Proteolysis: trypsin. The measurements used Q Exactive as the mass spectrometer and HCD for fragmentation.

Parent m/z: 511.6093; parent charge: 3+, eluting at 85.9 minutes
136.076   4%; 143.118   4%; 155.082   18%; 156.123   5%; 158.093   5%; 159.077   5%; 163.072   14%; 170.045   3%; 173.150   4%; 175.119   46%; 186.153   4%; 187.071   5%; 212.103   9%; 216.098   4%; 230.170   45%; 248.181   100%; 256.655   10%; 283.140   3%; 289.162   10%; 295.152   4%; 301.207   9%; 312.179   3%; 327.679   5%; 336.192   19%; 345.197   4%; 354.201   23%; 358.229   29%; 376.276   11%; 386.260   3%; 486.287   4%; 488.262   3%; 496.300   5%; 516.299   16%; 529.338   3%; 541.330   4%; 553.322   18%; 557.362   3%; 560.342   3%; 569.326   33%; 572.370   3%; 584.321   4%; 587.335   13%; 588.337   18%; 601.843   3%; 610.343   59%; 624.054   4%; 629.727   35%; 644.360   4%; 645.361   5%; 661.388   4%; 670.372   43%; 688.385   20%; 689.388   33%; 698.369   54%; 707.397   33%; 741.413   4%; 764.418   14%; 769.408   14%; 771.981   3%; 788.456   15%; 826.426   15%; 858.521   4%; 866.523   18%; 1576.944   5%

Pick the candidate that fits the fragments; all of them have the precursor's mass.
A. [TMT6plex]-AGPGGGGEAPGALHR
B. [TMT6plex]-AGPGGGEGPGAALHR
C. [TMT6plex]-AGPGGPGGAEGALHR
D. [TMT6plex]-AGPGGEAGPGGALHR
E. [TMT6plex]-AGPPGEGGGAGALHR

D: [TMT6plex]-AGPGGEAGPGGALHR. Matched ions (b and y): 7 for A, 6 for B, 7 for C, 14 for D and 6 for E.

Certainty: 99%
Peaks accounted for: y6 at 610.343 | b6 at 698.369 | y1 at 175.119 | intact tag at 230.170 | a6 at 670.372 | y7 at 707.397 | b5 at 569.326 | b2 at 358.229 | y7 2+ at 354.201 | y5 at 553.322 | b8 at 826.426 | b7 at 769.408 | y8 at 764.418 | internal-GPG at 212.103 | b1 at 301.207 | y1-NH3 at 158.093 | y4 at 496.300 | a5 at 541.330 | a7 at 741.413 | y2-NH3 at 295.152 | internal-AGPG at 283.140 | y2 at 312.179